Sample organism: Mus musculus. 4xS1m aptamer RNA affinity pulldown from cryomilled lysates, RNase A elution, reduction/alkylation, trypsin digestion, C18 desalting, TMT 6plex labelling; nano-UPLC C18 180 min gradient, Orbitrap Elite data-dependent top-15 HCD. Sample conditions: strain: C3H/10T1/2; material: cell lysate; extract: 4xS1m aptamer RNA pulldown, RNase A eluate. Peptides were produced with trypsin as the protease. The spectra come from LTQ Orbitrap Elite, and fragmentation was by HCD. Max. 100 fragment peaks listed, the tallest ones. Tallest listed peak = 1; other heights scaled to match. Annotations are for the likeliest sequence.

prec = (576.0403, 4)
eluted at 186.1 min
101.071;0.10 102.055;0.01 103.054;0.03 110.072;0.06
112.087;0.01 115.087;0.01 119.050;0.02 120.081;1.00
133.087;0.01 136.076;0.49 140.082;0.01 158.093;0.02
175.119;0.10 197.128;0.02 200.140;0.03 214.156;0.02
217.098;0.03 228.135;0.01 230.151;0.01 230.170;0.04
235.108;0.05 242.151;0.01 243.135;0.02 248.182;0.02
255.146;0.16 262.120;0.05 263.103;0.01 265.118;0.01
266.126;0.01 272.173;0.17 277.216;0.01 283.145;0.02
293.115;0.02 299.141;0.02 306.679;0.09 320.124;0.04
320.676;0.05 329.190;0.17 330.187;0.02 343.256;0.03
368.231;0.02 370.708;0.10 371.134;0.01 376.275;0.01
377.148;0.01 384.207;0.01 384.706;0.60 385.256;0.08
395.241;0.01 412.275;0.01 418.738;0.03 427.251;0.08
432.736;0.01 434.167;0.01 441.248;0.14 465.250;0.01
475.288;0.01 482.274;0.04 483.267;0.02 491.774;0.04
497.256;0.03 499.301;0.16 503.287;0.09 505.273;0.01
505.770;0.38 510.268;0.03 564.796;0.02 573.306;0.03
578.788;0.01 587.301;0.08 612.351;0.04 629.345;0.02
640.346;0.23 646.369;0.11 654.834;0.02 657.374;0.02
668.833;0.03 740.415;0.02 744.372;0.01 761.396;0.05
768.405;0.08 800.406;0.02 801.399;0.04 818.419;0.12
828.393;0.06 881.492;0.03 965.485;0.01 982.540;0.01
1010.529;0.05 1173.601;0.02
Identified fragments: 175.119 -> y1 +R, 272.173 -> y2 +P, 385.256 -> y3 +L, 499.301 -> y4 +N, 646.369 -> y5 +F, 761.396 -> y6 +D, 818.419 -> y7 +G, 965.485 -> y8 +F, 343.256 -> b1 +(+229.16)-I, 503.287 -> b2 +C(+57.02), 640.346 -> b3 +H, 320.676 -> b3++, 768.405 -> b4 +Q, 384.706 -> b4++, 881.492 -> b5 +I, 441.248 -> b5++, 1010.529 -> b6 +E, 505.770 -> b6++, 1173.601 -> b7 +Y, 587.301 -> b7++, 668.833 -> b8++ +Y, 828.393 -> b11++ +FGD, 158.093 -> y1-NH3, 255.146 -> y2-NH3, 368.231 -> y3-NH3, 482.274 -> y4-NH3, 629.345 -> y5-NH3, 744.372 -> y6-NH3, 800.406 -> y7-H2O, 801.399 -> y7-NH3, 432.736 -> b5-NH3++, 497.256 -> b6-NH3++, 578.788 -> b7-NH3++, 475.288 -> a2, 612.351 -> a3, 982.540 -> a6, 200.140 -> int. NL-CO, 214.156 -> int. QI-CO, 228.135 -> int. NL, 235.108 -> int. DF-CO, 242.151 -> int. QI, 243.135 -> int. IE, 262.120 -> int. FN, 263.103 -> int. DF, 265.118 -> int. EY-CO, 266.126 -> int. HQ, 293.115 -> int. EY, 320.124 -> int. FGD, 377.148 -> int. DFN, 434.167 -> int. GDFN, 101.071 -> imm Q, 102.055 -> imm E, 110.072 -> imm H, 112.087 -> imm R-NH3, 120.081 -> imm F, 136.076 -> imm Y, 230.170 -> whole tag
Assignment: (+229.16)-IC(+57.02)HQIEYYFGDFNLPR
Chance of being right: 99%
PTMs: a TMT 6/10/11-plex tag on the N-terminus and carbamidomethylation on C2 | Formula: C104[13C]4H154N25[15N]O28S | Share of listed intensity explained: 84% | Cleavages seen: 15 of 15 | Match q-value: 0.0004 | Protein: Lupus La protein homolog (Ssb, P32067) | Precursor neutral mass: 2300.132 Da | Stretches of unproven order: none